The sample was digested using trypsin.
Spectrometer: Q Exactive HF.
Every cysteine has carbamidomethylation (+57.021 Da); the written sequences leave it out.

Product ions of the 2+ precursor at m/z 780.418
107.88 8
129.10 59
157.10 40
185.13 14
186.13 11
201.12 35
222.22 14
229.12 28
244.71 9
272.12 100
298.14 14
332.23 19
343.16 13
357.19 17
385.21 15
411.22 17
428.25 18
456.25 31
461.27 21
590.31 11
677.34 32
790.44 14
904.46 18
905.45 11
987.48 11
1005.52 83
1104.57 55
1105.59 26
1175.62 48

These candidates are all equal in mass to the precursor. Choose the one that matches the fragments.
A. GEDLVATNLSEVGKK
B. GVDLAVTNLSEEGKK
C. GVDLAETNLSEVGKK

Candidate B.

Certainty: firm
Ions assigned:
mz,ion
129.10,a2
157.10,b2
185.13,int. LA
201.12,int. VT
229.12,int. DL
272.12,b3
332.23,y3
385.21,b4
428.25,a5
456.25,b5
461.27,y4
590.31,y5
677.34,y6
790.44,y7
904.46,y8
1005.52,y9
1104.57,y10
1175.62,y11